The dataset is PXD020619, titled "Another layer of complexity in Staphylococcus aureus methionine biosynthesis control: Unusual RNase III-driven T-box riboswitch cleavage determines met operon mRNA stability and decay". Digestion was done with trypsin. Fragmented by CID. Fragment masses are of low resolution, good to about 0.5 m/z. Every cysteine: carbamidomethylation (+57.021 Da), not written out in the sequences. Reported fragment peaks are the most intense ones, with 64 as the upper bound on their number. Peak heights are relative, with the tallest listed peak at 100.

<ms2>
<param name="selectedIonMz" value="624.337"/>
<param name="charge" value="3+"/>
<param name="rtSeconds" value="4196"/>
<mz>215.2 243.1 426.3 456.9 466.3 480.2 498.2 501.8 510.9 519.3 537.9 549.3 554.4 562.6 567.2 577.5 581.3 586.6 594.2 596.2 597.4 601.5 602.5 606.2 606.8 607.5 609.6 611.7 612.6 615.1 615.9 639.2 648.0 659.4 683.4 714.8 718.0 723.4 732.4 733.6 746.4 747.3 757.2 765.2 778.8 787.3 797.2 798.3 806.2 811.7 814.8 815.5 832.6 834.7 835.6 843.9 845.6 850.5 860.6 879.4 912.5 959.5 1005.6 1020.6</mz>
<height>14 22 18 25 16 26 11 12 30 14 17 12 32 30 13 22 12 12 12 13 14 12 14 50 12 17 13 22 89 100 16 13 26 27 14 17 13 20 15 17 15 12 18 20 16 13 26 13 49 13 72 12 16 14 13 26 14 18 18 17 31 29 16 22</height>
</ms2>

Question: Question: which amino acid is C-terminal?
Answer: The residue is arginine (R).

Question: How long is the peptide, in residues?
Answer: 16 residues in total.

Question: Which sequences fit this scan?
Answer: {"LEVK[Label:13C(6)15N(2)]VPEGVDNEQQIR[Label:13C(6)15N(4)]": 0.99}

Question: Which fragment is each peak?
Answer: 814.8 is y14++, 554.4 is y4, 912.5 is y7, 959.5 is b9, 659.4 is b12++, 843.9 is b15++, 648.0 is y11++, 456.9 is y7++, 243.1 is b2, 577.5 is b5, 723.4 is b13++, 426.3 is y3, 860.6 is b8, 879.4 is y15++, 537.9 is b10++, 215.2 is a2, 683.4 is y5, 787.3 is b14++

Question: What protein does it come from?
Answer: Chaperone protein DnaJ (dnaJ, A6QHC2), residues 221 to 236.

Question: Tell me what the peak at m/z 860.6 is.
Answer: m/z 860.6 is labelled b8, which refers to the first 8 residues (LEVKVPEG), charge 1+.

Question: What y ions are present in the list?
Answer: y3, y4, y5, y7, y11, y14 and y15.

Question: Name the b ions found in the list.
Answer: b2, b5, b8, b9, b10, b12, b13, b14 and b15.